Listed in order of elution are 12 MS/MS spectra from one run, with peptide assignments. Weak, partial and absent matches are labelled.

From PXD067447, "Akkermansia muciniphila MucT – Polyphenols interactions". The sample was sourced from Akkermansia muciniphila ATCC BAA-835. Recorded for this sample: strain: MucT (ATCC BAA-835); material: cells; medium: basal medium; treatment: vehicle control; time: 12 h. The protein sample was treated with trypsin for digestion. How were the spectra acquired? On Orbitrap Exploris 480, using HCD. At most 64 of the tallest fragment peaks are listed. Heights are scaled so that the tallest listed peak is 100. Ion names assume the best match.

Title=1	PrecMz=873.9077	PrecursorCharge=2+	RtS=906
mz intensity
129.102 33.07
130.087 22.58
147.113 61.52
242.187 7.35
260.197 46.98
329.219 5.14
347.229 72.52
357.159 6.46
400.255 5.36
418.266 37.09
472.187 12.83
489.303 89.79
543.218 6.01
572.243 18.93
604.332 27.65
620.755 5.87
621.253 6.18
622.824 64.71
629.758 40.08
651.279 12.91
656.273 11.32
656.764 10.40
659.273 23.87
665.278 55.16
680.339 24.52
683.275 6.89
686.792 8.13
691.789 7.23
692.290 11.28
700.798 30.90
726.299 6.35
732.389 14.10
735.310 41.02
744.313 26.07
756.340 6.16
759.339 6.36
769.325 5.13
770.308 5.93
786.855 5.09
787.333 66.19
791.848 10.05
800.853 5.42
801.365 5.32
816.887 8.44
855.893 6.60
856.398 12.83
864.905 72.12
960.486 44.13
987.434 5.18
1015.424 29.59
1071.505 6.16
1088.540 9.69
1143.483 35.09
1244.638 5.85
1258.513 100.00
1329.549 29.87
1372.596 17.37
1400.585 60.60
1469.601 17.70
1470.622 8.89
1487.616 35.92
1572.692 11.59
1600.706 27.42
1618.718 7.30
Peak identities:
y1 +K: 147.113
y2 +L: 260.197
y3 +S: 347.229
y4 +A: 418.266
y5 +A: 489.303
y6 +D: 604.332
y7 +Q: 732.389
y9 +PM: 960.486
y10 +Q: 1088.540
y11 +R: 1244.638
y11^2+: 622.824
y12^2+ +D: 680.339
y15^2+ +GSE: 816.887
b7: 659.273
b8 +Q: 787.333
b10 +PM: 1015.424
b11 +Q: 1143.483
b11^2+: 572.243
b12 +D: 1258.513
b12^2+: 629.758
b13 +A: 1329.549
b13^2+: 665.278
b14 +A: 1400.585
b14^2+: 700.798
b15 +S: 1487.616
b15^2+: 744.313
b16 +L: 1600.706
b16^2+: 800.853
y1-H2O: 129.102
y1-NH3: 130.087
y2-H2O: 242.187
y3-H2O: 329.219
y4-H2O: 400.255
y10-NH3: 1071.505
b8-H2O: 769.325
b8-NH3: 770.308
b12-H2O^2+: 620.755
b12-NH3^2+: 621.253
b13-H2O^2+: 656.273
b13-NH3^2+: 656.764
b14-H2O^2+: 691.789
b14-NH3^2+: 692.290
b15-H2O: 1469.601
b15-H2O^2+: 735.310
b16-H2O^2+: 791.848
a8: 759.339
a10: 987.434
a14: 1372.596
p-H2O^2+: 864.905
internal-QPM: 357.159
internal-PMQD: 472.187
Likeliest peptide: GGGSEDRQPMQDAASLK, high
Error: +0.3 ppm; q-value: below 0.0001; Order not shown by the fragments: G3-E5, P9-M10

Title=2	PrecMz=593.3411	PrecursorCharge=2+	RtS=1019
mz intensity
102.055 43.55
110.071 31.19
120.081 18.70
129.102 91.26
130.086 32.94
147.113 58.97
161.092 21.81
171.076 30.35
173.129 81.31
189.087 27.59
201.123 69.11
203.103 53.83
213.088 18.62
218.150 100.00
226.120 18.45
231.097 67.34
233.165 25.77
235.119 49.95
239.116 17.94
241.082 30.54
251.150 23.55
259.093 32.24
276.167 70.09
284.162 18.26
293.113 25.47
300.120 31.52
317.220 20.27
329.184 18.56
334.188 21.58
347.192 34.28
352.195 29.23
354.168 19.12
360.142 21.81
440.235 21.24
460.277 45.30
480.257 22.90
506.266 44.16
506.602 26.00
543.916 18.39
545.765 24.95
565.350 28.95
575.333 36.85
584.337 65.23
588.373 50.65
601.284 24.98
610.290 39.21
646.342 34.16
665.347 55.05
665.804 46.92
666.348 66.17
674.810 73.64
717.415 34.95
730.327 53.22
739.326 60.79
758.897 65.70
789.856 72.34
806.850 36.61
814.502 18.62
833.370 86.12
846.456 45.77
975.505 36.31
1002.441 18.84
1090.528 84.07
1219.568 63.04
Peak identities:
y1 +K: 147.113
y3 +LG: 317.220
y8: 814.502
b2 +HP: 235.119
b5 +HVL: 584.337
y1-H2O: 129.102
y1-NH3: 130.086
b3-H2O: 354.168
Imm-H: 110.071
Likeliest peptide: HPHVLAVDLGK, fairly high
Error: +0.9 ppm; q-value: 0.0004; Order not shown by the fragments: H1-P2, V4-L5, A6-D8, L9-G10
Probable co-eluting peptide: ISTEEEDEEEKLEAK (3+), giving b2 201.123, y2 218.150, y3 347.192, y4 460.277, y5 588.373, y6 717.415, y7 846.456, y8 975.505, y9 1090.528, y10 1219.568

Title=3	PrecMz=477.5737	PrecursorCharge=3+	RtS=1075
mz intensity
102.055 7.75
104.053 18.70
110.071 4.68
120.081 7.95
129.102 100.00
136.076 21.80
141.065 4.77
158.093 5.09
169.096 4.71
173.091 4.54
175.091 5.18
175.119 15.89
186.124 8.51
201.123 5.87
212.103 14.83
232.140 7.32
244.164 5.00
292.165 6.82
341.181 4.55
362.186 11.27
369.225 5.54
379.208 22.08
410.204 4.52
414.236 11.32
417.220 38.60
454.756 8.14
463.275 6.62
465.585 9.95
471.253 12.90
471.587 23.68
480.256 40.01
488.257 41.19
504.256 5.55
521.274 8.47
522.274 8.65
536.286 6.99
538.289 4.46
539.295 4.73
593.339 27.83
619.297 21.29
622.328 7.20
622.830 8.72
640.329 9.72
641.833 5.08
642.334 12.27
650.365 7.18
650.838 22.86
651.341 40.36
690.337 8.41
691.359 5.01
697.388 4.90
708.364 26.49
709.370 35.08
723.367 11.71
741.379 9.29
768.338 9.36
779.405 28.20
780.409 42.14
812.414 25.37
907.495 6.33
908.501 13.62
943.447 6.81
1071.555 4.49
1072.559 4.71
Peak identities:
y1 +R: 175.119
y4 +GAN: 417.220
y5 +A: 488.257
y6 +M: 619.297
y7 +A: 690.337
b2 +KG: 186.124
b4 +ID: 414.236
b6 +PE: 640.329
b7 +T: 741.379
b8 +A: 812.414
b9 +M: 943.447
y1-NH3: 158.093
b2-NH3: 169.096
b7-H2O: 723.367
b7-H2O^2+: 362.186
Imm-E: 102.055
Imm-M: 104.053
Likeliest peptide: KGIDPETAMAGANR, high
Error: +0.6 ppm; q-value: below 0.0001; Order not shown by the fragments: K1-G2, I3-D4, P5-E6, G11-N13

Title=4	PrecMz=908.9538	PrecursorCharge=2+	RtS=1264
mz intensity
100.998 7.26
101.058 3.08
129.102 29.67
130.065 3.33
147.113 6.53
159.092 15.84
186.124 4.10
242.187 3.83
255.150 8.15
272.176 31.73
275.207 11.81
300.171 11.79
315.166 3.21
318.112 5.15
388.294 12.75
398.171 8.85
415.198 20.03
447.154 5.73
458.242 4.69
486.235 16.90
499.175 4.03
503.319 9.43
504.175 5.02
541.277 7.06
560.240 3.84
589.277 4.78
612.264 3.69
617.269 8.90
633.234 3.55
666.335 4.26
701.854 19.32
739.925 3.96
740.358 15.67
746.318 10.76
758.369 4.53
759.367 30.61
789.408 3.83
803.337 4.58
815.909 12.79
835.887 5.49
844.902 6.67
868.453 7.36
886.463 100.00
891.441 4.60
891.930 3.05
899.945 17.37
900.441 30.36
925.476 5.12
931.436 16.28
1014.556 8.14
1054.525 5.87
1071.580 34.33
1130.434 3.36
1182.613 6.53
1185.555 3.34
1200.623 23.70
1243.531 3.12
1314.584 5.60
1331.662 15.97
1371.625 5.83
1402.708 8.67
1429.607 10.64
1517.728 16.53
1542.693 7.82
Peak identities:
y1 +K: 147.113
y2 +K: 275.207
y3 +L: 388.294
y4 +D: 503.319
y7 +GND: 789.408
y8 +P: 886.463
y9 +K: 1014.556
y10 +G: 1071.580
y11 +E: 1200.623
y12 +M: 1331.662
y12^2+: 666.335
y13 +A: 1402.708
y13^2+: 701.854
y14 +D: 1517.728
y14^2+: 759.367
y15^2+ +L: 815.909
b2 +WL: 300.171
b3 +D: 415.198
b4 +A: 486.235
b5 +M: 617.269
b6 +E: 746.318
b7 +G: 803.337
b8 +K: 931.436
b12: 1314.584
b13 +D: 1429.607
b14 +L: 1542.693
y1-H2O: 129.102
y8-H2O: 868.453
y11-H2O: 1182.613
a2: 272.176
a4: 458.242
a5: 589.277
p-H2O^2+: 899.945
p-NH3^2+: 900.441
internal-GK: 186.124
internal-LK: 242.187
internal-EGK: 315.166
internal-DAM: 318.112
internal-DAME: 447.154
internal-PGNDD: 499.175
internal-PGNDDL: 612.264
Imm-W: 159.092
Likeliest peptide: WLDAMEGKPGNDDLKK, high
Error: +5.8 ppm; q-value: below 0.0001; Order not shown by the fragments: G10-D12

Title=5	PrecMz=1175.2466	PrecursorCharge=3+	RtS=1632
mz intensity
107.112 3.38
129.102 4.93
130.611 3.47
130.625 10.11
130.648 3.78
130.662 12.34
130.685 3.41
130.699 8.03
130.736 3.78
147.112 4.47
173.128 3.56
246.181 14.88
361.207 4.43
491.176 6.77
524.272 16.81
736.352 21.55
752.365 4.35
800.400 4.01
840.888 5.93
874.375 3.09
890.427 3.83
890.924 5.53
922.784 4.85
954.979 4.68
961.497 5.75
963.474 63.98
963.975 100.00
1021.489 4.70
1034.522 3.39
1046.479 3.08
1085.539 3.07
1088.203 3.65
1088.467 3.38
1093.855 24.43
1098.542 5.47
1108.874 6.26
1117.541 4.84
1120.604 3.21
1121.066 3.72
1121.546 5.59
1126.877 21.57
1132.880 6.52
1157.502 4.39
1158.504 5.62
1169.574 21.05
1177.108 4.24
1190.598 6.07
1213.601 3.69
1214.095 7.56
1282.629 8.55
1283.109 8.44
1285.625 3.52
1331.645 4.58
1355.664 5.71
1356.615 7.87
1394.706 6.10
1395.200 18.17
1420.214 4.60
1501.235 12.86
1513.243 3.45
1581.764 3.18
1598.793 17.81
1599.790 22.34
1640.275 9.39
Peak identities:
y1 +K: 147.112
y2 +V: 246.181
y3 +D: 361.207
y4 +Y: 524.272
y6 +PD: 736.352
y16^2+: 963.474
y20^2+: 1213.601
b8: 961.497
b9 +H: 1098.542
b11 +WA: 1355.664
b13 +KD: 1598.793
b23^2+: 1394.706
y1-H2O: 129.102
y16-NH3^2+: 954.979
b13-NH3: 1581.764
a2: 173.128
p-NH3^3+: 1169.574
internal-PDYD: 491.176
y16^2+ 13C: 963.975
y20^2+ 13C: 1214.095
b23^2+ 13C: 1395.200
b13 13C: 1599.790
Likeliest peptide: SLNGQWKFHWAKDPQSRPADFYKPDYDVK, fairly high
Error: +2.0 ppm; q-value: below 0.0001; Order not shown by the fragments: S1-F8, W10-A11, K12-D13, P14-K23, P24-D25

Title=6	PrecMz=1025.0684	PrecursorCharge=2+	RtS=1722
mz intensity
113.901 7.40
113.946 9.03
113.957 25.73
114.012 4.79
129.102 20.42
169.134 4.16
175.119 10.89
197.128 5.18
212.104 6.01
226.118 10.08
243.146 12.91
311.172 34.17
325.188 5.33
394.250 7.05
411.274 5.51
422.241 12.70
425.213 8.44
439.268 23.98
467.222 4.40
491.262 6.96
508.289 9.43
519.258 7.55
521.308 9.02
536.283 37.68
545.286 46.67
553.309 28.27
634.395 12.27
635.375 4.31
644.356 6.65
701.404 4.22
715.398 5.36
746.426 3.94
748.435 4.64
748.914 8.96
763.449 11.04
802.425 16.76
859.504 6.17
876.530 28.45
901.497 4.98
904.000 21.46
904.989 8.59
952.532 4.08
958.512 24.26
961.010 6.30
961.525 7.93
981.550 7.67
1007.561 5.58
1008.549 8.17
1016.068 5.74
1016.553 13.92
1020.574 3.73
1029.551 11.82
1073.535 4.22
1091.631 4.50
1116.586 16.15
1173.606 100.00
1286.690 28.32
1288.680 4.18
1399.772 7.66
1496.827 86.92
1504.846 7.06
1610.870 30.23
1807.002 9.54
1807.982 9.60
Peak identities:
y1 +R: 175.119
y5: 545.286
y6 +V: 644.356
y7 +A: 715.398
y8 +S: 802.425
y9 +V: 901.497
y10 +G: 958.512
y11 +A: 1029.551
y12 +S: 1116.586
y13 +G: 1173.606
y14 +I: 1286.690
y15 +L: 1399.772
y16 +P: 1496.827
y16^2+: 748.914
y17 +N: 1610.870
y19 +PV: 1807.002
y19^2+: 904.000
y20^2+ +N: 961.010
b2 +KN: 243.146
b4 +PV: 439.268
b5 +N: 553.309
b7 +PL: 763.449
b8 +I: 876.530
b10 +GS: 1020.574
b11 +A: 1091.631
b16: 1504.846
b2-NH3: 226.118
b4-NH3: 422.241
b5-NH3: 536.283
b7-NH3: 746.426
b8-NH3: 859.504
a4: 411.274
p-H2O^2+: 1016.068
p-NH3^2+: 1016.553
internal-PV-CO: 169.134
internal-PV: 197.128
internal-NP: 212.104
internal-NPV: 311.172
internal-NPL: 325.188
internal-NPVN: 425.213
internal-PVNPL: 521.308
internal-PVNPLI: 634.395
Likeliest peptide: KNPVNPLIGSAGVSAVPMAAR, high
Error: +1.1 ppm; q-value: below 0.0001; Order not shown by the fragments: P3-V4, P17-A20

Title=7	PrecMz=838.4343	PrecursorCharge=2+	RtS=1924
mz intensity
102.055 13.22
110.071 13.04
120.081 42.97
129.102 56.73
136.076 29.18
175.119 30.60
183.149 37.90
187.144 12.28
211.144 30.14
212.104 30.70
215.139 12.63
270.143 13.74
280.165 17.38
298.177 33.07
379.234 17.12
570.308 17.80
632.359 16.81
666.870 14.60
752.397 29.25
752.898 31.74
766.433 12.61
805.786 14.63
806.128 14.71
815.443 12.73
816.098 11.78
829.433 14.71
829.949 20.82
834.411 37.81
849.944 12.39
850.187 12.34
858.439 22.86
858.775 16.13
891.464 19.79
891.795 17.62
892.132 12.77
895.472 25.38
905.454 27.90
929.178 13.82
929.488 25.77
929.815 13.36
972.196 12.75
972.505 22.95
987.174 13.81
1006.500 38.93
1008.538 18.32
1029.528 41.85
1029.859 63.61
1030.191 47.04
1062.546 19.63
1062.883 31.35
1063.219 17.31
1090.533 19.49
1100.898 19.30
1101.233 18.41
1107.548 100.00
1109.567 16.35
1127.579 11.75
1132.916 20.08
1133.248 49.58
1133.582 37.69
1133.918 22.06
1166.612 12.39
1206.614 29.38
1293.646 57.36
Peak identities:
y1 +R: 175.119
y5: 632.359
y7 +SD: 834.411
y8 +A: 905.454
y9 +T: 1006.500
y10 +T: 1107.548
y11 +V: 1206.614
y12 +S: 1293.646
y14^2+ +PL: 752.397
b3 +TAP: 270.143
b10: 929.488
p-H2O^2+: 829.433
internal-PLS-H2O: 280.165
internal-PLS: 298.177
y14^2+ 13C: 752.898
Likeliest peptide: TAPLSVTTASDQLLCR, fairly high
Error: -4.2 ppm; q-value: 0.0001; Order not shown by the fragments: T1-A2, Q12-C15

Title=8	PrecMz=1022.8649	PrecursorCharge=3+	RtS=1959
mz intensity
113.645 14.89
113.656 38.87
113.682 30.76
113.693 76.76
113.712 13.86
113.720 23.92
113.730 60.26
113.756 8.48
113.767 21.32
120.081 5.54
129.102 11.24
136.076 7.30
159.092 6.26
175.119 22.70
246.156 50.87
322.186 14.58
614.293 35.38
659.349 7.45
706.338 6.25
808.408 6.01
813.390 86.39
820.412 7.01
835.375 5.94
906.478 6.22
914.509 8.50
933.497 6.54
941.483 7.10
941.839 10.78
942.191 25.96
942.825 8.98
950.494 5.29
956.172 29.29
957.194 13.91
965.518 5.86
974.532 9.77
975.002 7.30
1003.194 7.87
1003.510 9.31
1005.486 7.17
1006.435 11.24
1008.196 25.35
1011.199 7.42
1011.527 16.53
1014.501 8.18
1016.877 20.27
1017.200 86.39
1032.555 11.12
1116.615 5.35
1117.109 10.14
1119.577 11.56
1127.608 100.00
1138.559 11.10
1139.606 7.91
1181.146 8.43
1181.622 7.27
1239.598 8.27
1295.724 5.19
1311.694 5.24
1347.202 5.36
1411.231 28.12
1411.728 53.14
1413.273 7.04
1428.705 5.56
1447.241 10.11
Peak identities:
y1 +R: 175.119
y2 +A: 246.156
y7: 813.390
y10 +PID: 1138.559
y11 +T: 1239.598
y17^2+: 974.532
y20^2+ +GKV: 1116.615
y21^2+ +E: 1181.146
y24^3+ +WYR: 956.172
b5: 706.338
b6 +E: 835.375
b9 +GKV: 1119.577
b15^2+: 914.509
b19^2+: 1127.608
b24^2+: 1411.231
y17-H2O^2+: 965.518
b11-H2O: 1311.694
p-H2O^3+: 1016.877
p-NH3^3+: 1017.200
Imm-F: 120.081
Imm-Y: 136.076
Imm-W: 159.092
y20^2+ 13C: 1117.109
b24^2+ 13C: 1411.728
Likeliest peptide: AEWYREGKVPLQTLRTPIDYGFAEAR, fairly high
Error: +0.2 ppm; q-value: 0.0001; Order not shown by the fragments: A1-E2, W3-R5, G7-V9, P10-R15, P17-D19, Y20-E24

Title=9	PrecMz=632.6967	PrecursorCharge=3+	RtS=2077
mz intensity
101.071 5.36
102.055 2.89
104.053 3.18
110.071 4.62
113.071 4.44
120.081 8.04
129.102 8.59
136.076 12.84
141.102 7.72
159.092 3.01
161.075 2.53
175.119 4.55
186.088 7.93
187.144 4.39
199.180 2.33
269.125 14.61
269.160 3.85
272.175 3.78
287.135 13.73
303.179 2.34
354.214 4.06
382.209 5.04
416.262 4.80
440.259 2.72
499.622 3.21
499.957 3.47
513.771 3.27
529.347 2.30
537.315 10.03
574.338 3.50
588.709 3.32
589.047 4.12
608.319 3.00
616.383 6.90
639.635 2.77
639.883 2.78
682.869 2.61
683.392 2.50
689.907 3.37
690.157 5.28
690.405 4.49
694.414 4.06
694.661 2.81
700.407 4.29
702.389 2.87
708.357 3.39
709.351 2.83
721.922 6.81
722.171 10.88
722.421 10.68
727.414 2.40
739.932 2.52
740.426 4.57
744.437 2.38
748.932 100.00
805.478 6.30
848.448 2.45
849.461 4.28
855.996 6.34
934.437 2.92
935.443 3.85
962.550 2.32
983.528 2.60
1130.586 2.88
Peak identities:
y1 +R: 175.119
y2 +P: 272.175
y13^2+: 700.407
y14^2+ +P: 748.932
y15^2+ +I: 805.478
y15^3+: 537.315
y16^2+ +T: 855.996
b2 +AN: 186.088
b3 +T: 287.135
y3-NH3: 354.214
y14-H2O^2+: 739.932
y14-NH3^2+: 740.426
b3-H2O: 269.125
b4-H2O: 382.209
Likeliest peptide: ANTIPSNVLTSISARVPR, fairly high
Error: +5.0 ppm; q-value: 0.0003; Order not shown by the fragments: A1-N2, S6-V16

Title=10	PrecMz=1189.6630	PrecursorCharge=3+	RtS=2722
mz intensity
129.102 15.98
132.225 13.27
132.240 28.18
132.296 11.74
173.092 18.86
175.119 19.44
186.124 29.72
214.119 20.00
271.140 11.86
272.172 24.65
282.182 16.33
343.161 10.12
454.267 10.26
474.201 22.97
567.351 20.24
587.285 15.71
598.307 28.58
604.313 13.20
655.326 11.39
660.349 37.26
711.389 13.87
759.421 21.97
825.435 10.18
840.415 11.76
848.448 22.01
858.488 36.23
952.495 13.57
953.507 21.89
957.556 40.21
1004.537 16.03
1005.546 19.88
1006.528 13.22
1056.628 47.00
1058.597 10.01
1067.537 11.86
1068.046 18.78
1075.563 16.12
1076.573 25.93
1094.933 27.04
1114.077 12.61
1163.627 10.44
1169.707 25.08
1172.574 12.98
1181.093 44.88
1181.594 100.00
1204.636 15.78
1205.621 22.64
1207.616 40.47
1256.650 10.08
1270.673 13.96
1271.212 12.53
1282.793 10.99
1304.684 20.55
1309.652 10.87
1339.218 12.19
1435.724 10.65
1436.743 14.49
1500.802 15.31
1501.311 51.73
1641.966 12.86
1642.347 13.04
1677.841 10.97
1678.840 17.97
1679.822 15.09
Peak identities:
y1 +R: 175.119
y6: 660.349
y7 +V: 759.421
y8 +V: 858.488
y9 +V: 957.556
y10 +V: 1056.628
y11 +I: 1169.707
y12 +L: 1282.793
y28^2+: 1500.802
b2 +TA: 173.092
b6: 567.351
internal-ALP: 282.182
y28^2+ 13C: 1501.311
Likeliest peptide: TALPLAPNIHPTCDLGQVKDAELIVVVVPSVAMR, fairly high
Error: +8.6 ppm; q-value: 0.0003; Order not shown by the fragments: T1-A2, L3-A6, P7-E22, P29-M33
Probable co-eluting peptide: MINDLINQMVEAGVHLGHQTR (2+), giving b4 474.201, b5 587.285, y5 598.307, y6 711.389, y7 848.448, y9 1004.537, b10 1172.574

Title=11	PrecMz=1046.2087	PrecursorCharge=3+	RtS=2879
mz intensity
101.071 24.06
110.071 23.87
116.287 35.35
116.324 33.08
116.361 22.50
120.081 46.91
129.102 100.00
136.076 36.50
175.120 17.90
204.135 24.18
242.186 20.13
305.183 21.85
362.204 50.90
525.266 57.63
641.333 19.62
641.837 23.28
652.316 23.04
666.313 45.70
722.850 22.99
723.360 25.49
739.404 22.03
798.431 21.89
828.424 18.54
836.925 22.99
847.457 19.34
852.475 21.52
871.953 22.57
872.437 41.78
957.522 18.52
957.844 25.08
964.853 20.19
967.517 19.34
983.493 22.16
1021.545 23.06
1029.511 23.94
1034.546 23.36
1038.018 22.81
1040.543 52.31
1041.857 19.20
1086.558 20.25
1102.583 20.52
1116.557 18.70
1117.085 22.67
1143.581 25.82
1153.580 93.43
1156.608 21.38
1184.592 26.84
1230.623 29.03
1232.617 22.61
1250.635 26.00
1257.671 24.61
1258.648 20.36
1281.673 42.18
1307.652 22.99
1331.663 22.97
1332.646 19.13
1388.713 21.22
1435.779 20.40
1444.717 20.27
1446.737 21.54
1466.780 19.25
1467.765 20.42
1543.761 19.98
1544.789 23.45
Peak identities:
y2 +GK: 204.135
y3 +T: 305.183
y4 +G: 362.204
y5 +Y: 525.266
y7 +TI: 739.404
y8 +I: 852.475
y9 +D: 967.517
y11 +GE: 1153.580
y12 +K: 1281.673
y12^2+: 641.333
b12^2+: 666.313
b13 +I: 1444.717
b13^2+: 722.850
b14 +V: 1543.761
b16^2+ +QA: 871.953
y1-H2O: 129.102
y26-H2O^2+: 1388.713
p-NH3^3+: 1040.543
Imm-Q: 101.071
Imm-F: 120.081
Imm-Y: 136.076
y12^2+ 13C: 641.837
Likeliest peptide: MNPNDGRVVSNFIVQALKGEDITIYGTGK, fairly high
Error: +0.6 ppm; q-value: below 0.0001; Order not shown by the fragments: M1-F12, Q15-A16, G19-E20, T23-I24, G28-K29

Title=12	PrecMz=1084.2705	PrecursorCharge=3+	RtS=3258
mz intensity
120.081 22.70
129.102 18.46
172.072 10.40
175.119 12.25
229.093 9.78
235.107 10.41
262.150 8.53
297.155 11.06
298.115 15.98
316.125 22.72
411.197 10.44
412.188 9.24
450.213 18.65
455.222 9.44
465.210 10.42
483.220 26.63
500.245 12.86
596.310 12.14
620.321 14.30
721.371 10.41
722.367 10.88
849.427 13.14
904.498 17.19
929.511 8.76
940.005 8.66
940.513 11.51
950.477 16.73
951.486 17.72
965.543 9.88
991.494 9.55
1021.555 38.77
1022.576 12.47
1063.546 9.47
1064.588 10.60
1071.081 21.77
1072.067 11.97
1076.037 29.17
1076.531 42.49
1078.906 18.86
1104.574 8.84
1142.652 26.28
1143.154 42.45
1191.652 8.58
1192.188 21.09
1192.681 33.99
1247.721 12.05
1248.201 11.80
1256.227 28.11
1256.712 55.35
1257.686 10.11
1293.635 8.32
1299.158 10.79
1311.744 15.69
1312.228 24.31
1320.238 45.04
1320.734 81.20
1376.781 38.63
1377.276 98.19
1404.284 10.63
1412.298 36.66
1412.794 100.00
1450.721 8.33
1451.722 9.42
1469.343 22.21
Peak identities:
b2 +NG: 172.072
b3 +G: 229.093
b4 +S: 316.125
b6 +LA: 500.245
y1-H2O: 129.102
b4-H2O: 298.115
b5-H2O: 411.197
b5-NH3: 412.188
b6-NH3: 483.220
b7-NH3: 596.310
b10-NH3: 951.486
b11-NH3: 1064.588
Likeliest peptide: NGGSLALQQVLELAVLRDDLIASLKNTEAAK, low
Probable co-eluting peptide: AAVTADEIAETAQFFSFGTNDLTQTGLGMSR (3+), giving y1 175.119, y2 262.150, y4 450.213, y6 620.321, y7 721.371, y8 849.427, y9 950.477